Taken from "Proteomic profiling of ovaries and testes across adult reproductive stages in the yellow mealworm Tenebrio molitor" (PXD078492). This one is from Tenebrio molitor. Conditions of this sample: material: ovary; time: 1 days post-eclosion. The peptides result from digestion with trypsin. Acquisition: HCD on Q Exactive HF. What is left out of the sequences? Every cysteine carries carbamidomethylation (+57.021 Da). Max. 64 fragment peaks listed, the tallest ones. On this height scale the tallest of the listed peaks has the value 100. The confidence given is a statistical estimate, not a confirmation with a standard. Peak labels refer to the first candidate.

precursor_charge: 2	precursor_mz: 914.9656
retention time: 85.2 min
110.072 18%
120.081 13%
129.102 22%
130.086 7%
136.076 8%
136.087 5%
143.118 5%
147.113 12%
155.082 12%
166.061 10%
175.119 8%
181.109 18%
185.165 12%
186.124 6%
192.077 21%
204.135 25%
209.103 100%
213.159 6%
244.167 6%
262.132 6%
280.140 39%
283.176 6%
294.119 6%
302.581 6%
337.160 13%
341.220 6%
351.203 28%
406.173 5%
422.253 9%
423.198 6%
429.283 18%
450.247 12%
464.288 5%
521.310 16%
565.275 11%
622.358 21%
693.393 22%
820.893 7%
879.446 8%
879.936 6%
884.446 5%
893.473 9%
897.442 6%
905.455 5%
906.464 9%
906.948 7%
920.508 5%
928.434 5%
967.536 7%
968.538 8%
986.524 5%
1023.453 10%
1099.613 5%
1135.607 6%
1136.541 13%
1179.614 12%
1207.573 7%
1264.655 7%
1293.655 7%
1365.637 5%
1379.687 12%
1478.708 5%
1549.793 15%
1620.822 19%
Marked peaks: y_1 = 147.113, y_2 = 204.135, y_3 = 351.203, y_4 = 464.288, y_5 = 521.310, y_6 = 622.358, y_7 = 693.393, y_11 = 1135.607, y_12 = 1264.655, y_13 = 1379.687, y_15 = 1549.793, y_16 = 1620.822, y_17^2 = 879.446, b_2 = 209.103, b_3 = 280.140, b_4 = 337.160, b_5 = 450.247, b_6 = 565.275, b_10 = 1023.453, b_11 = 1136.541, b_12 = 1207.573, b_14 = 1365.637, b_15 = 1478.708, y_1-H2O = 129.102, y_1-NH3 = 130.086, y_2-H2O = 186.124, b_3-H2O = 262.132, a_2 = 181.109, a_5 = 422.253, imm(H) = 110.072, imm(F) = 120.081
Shortlist:
  AHAGLDETNNIATGLFGK: confident
Chemical formula: C79H125N23O27
Error: +2.8 ppm
Bonds covered: 15 of 17
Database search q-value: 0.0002
Protein match: Uncharacterized protein (GEV33_006530, A0A8J6LJR7)
Neutral mass: 1827.917 Da
Residues whose order the peaks leave open: T8-N10